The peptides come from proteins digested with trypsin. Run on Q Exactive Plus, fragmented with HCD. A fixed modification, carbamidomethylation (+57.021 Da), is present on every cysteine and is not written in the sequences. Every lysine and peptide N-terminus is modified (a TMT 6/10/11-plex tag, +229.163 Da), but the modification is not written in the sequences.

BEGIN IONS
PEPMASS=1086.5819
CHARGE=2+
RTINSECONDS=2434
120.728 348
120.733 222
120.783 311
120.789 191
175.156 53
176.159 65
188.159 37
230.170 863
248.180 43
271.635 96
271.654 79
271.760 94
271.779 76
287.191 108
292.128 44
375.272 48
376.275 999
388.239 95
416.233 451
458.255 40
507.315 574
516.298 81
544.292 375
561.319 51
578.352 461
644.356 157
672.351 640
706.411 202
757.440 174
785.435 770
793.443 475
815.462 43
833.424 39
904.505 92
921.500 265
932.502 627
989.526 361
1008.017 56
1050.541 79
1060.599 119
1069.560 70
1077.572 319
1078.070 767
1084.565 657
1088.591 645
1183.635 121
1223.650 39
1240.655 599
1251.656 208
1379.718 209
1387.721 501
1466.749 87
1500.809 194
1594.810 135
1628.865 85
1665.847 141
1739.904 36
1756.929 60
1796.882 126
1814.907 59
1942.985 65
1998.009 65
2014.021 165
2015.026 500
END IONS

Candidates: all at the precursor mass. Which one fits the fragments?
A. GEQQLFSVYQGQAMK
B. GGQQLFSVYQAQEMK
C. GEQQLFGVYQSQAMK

C (GEQQLFGVYQSQAMK). b and y ions matched: 19 for A, 5 for B and 27 for C.

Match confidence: 0.99
Identified fragments:
376.275	y1
230.170	cleaved tag
785.435	b5
1078.070	precursor-NH3²⁺
1084.565	y7
1088.591	b8
672.351	b4
932.502	b6
1240.655	y9
507.315	y2
1387.721	y10
793.443	y5
578.352	y3
416.233	b2
544.292	b3
989.526	b7
1077.572	precursor-H2O²⁺
921.500	y6
1379.718	b10
1251.656	b9
706.411	y4
1500.809	y11
757.440	a5
644.356	a4
1665.847	b13
1594.810	b12
1796.882	b14
1183.635	y8
1060.599	a8
287.191	b1
388.239	a2
904.505	a6
1466.749	b11
1628.865	y12
516.298	a3
1756.929	y13
292.128	int. YQ
1739.904	y13-NH3